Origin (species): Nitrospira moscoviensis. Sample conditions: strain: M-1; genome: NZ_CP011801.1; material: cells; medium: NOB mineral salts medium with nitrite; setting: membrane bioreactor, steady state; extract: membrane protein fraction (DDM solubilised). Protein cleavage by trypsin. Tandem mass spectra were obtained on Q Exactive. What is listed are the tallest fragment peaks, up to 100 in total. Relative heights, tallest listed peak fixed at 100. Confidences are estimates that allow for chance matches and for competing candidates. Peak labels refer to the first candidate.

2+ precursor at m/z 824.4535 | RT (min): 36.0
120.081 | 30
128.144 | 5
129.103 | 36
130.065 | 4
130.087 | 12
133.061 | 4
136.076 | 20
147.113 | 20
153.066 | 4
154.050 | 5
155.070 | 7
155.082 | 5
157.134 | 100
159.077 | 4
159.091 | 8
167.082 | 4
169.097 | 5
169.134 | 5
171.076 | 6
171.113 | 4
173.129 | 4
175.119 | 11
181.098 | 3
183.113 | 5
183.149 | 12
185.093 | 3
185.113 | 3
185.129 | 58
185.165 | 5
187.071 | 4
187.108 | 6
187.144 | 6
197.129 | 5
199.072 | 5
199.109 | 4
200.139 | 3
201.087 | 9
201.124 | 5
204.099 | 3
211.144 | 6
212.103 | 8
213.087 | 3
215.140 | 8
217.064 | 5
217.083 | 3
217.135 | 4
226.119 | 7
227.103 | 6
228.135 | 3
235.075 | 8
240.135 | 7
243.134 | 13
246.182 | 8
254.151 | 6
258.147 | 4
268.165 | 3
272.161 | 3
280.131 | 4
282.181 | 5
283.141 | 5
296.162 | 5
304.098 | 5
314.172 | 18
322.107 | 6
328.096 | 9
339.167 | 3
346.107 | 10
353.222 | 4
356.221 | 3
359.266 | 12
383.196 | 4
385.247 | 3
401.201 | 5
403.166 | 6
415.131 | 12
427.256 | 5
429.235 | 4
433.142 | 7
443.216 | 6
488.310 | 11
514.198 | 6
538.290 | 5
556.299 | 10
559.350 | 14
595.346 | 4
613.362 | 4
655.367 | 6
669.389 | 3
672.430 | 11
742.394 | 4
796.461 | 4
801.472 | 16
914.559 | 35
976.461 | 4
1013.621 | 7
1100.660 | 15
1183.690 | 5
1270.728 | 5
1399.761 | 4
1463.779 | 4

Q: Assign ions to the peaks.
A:
147.113 → y1 +K
246.182 → y2 +V
359.266 → y3 +L
488.310 → y4 +E
559.350 → y5 +A
672.430 → y6 +L
801.472 → y7 +E
914.559 → y8 +L
1013.621 → y9 +V
1100.660 → y10 +S
1463.779 → y13 +ESM[Oxidation]
185.129 → b2 +AI
314.172 → b3 +E
401.201 → b4 +S
976.461 → b9
129.103 → y1-18
130.087 → y1-17
1183.690 → y11-64
1270.728 → y12-64
296.162 → b3-18
383.196 → b4-18
157.134 → a2
169.097 → int SV-18
187.108 → int SV
199.072 → int ES-18
201.087 → int AE
215.140 → int IE-28
217.064 → int SM[Oxidation]-18
217.083 → int ES
235.075 → int SM[Oxidation]
243.134 → int IE
304.098 → int SM[Oxidation]S-18
322.107 → int SM[Oxidation]S
356.221 → int LEL
427.256 → int LELA
429.235 → int SVLE
443.216 → int ELAE

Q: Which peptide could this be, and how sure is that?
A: AIESM[Oxidation]SVLELAELVK (confident)

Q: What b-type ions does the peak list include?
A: b2, b3, b4 and b9.

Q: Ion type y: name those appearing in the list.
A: y1, y2, y3, y4, y5, y6, y7, y8, y9, y10 and y13.

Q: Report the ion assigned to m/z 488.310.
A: m/z 488.310 is labelled y4, which refers to the last 4 residues (ELVK), charge 1+.

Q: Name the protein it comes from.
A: Multifunctional fusion protein (rplJL, A0A0K2G9H7), residues 194 to 208.